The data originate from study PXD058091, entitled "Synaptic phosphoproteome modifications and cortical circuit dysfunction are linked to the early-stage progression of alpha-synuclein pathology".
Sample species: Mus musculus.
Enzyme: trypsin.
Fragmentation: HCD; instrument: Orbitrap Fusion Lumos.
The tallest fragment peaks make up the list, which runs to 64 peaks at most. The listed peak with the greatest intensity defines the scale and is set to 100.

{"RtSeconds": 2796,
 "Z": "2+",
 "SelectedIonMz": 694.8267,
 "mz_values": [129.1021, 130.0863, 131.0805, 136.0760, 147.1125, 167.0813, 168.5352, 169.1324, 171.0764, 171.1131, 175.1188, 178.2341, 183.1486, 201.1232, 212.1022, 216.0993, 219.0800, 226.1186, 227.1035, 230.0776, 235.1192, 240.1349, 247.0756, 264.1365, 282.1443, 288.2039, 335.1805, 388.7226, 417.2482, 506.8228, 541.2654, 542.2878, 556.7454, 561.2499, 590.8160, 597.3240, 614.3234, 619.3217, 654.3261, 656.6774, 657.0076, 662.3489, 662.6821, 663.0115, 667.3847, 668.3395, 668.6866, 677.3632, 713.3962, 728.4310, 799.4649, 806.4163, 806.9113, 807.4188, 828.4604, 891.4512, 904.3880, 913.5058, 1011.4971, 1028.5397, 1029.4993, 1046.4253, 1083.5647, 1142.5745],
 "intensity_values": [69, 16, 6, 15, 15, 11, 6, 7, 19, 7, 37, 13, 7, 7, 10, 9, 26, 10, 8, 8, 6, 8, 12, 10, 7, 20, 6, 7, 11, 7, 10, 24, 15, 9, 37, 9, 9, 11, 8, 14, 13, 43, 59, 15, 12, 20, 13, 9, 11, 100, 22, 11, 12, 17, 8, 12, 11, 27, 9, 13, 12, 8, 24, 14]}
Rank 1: DMNDNAPTIEIR
P(correct): 99%
Alternative assignments: n/a
Modified residues: none; Calculated monoisotopic mass: 1387.6402 Da; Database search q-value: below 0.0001; Source protein: Protocadherin 1 (Pcdh1, F7BJK1); Neutral mass: 1387.639 Da; Order taken from the database: D1-M2, P7-I9
Peak assignments:
175.1188 → y1
219.0800 → a2
247.0756 → b2
288.2039 → y2
417.2482 → y3
728.4310 → y6
799.4649 → y7
913.5058 → y8
1011.4971 → y9-NH3
1028.5397 → y9
1142.5745 → y10